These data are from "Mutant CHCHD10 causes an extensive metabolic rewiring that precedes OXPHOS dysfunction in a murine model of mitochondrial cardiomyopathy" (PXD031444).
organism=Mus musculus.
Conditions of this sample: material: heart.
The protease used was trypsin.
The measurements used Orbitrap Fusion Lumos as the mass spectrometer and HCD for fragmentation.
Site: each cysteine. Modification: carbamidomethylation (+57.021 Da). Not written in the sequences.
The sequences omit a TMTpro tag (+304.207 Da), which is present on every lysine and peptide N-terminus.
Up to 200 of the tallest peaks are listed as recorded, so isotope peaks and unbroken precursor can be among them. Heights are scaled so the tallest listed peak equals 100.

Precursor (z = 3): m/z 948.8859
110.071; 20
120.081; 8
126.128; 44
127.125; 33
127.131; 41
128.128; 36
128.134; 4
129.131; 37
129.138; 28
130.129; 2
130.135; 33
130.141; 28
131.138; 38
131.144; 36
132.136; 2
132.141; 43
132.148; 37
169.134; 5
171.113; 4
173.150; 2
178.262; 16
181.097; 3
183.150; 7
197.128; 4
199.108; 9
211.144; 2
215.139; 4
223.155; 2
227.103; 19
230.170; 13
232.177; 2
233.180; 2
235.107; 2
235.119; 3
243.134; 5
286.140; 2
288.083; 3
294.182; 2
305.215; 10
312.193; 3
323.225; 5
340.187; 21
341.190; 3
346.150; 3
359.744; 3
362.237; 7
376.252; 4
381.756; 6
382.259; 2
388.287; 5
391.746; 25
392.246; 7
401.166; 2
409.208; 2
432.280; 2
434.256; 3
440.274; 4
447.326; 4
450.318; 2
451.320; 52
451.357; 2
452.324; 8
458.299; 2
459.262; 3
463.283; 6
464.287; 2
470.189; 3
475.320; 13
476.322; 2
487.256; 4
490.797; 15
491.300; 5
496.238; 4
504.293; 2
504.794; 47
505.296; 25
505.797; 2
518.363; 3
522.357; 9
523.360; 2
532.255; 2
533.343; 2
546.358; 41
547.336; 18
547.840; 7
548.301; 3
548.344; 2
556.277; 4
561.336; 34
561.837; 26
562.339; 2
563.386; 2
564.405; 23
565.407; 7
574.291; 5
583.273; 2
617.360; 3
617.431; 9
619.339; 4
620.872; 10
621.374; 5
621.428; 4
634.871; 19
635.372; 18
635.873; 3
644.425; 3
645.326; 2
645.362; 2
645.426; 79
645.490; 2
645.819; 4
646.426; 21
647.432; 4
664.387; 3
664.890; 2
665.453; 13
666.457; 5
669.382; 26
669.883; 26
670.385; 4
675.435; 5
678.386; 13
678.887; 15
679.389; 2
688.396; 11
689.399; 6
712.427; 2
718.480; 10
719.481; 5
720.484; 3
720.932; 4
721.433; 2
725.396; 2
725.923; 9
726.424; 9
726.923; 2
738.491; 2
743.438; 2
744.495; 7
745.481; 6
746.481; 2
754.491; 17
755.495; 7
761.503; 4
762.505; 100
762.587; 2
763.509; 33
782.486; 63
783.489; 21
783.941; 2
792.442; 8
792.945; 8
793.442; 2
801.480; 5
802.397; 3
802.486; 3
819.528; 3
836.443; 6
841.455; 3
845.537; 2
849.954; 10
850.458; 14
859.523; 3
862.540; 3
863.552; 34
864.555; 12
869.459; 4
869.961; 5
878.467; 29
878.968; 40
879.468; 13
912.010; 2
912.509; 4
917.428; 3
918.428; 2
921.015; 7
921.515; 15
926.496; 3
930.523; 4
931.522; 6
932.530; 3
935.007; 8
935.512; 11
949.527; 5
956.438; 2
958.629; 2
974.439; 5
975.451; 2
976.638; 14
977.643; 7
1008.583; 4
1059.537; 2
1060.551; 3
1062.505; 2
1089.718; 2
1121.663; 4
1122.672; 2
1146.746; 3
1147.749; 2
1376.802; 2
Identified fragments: 451.320 -> y1, 564.405 -> y2, 665.453 -> y3, 762.505 -> y4, 381.756 -> y4^2+, 863.552 -> y5, 432.280 -> y5^2+, 976.638 -> y6, 1089.718 -> y7, 1146.746 -> y8, 1376.802 -> y10, 362.237 -> b1, 475.320 -> b2, 546.358 -> b3, 645.426 -> b4, 782.486 -> b5, 391.746 -> b5^2+, 440.274 -> b6^2+, 1008.583 -> b7, 504.794 -> b7^2+, 1121.663 -> b8, 561.336 -> b8^2+, 634.871 -> b9^2+, 678.386 -> b10^2+, 792.442 -> b12^2+, 849.954 -> b13^2+, 878.467 -> b14^2+, 935.007 -> b15^2+, 744.495 -> y4-H2O, 745.481 -> y4-NH3, 845.537 -> y5-H2O, 958.629 -> y6-H2O, 669.382 -> b10-H2O^2+, 725.923 -> b11-H2O^2+, 869.459 -> b14-H2O^2+, 869.961 -> b14-NH3^2+, 926.496 -> b15-NH3^2+, 447.326 -> a2, 518.363 -> a3, 617.431 -> a4, 754.491 -> a5, 171.113 -> int. AV, 181.097 -> int. TP-H2O, 197.128 -> int. LT-H2O, 199.108 -> int. TP, 215.139 -> int. LT, 227.103 -> int. PE, 235.107 -> int. FS, 235.119 -> int. HP, 243.134 -> int. EL, 286.140 -> int. N(+0.98)GL, 288.083 -> int. DN(+0.98)G, 294.182 -> int. LTP-H2O, 312.193 -> int. LTP, 340.187 -> int. PEL, 401.166 -> int. IDN(+0.98)G, 487.256 -> int. PELF, 574.291 -> int. PELFS, 110.071 -> Imm-H, 120.081 -> Imm-F, 305.215 -> cleaved tag, 126.128 -> reporter ion, 127.125 -> reporter ion, 127.131 -> reporter ion, 128.128 -> reporter ion, 128.134 -> reporter ion, 129.131 -> reporter ion, 129.138 -> reporter ion, 130.129 -> reporter ion, 130.135 -> reporter ion, 130.141 -> reporter ion, 131.138 -> reporter ion, 131.144 -> reporter ion, 132.136 -> reporter ion, 132.141 -> reporter ion, 132.148 -> reporter ion, 341.190 -> int. PEL iso1, 382.259 -> y4^2+ iso1, 392.246 -> b5^2+ iso1, 452.324 -> y1 iso1, 476.322 -> b2 iso1, 505.296 -> b7^2+ iso1, 505.797 -> b7^2+ iso2, 561.837 -> b8^2+ iso1, 562.339 -> b8^2+ iso2, 565.407 -> y2 iso1, 635.372 -> b9^2+ iso1, 635.873 -> b9^2+ iso2, 646.426 -> b4 iso1, 647.432 -> b4 iso2, 666.457 -> y3 iso1, 669.883 -> b10-H2O^2+ iso1, 670.385 -> b10-H2O^2+ iso2, 678.887 -> b10^2+ iso1, 679.389 -> b10^2+ iso2, 726.424 -> b11-H2O^2+ iso1, 726.923 -> b11-H2O^2+ iso2, 746.481 -> y4-NH3 iso1, 755.495 -> a5 iso1, 763.509 -> y4 iso1, 783.489 -> b5 iso1, 792.945 -> b12^2+ iso1, 793.442 -> b12^2+ iso2, 850.458 -> b13^2+ iso1, 864.555 -> y5 iso1, 878.968 -> b14^2+ iso1, 879.468 -> b14^2+ iso2, 935.512 -> b15^2+ iso1, 977.643 -> y6 iso1, 1122.672 -> b8 iso1, 1147.749 -> y8 iso1
Possible peptides:
1) GIAVHPELFSIDN(+0.98)GLLTPTLK (secure)
Modified residues: deamidation on N13
Elemental formula: C119[13C]14H216N26[15N]4O37
Calculated mass: 2843.6294 Da
Measured neutral mass: 2843.636 Da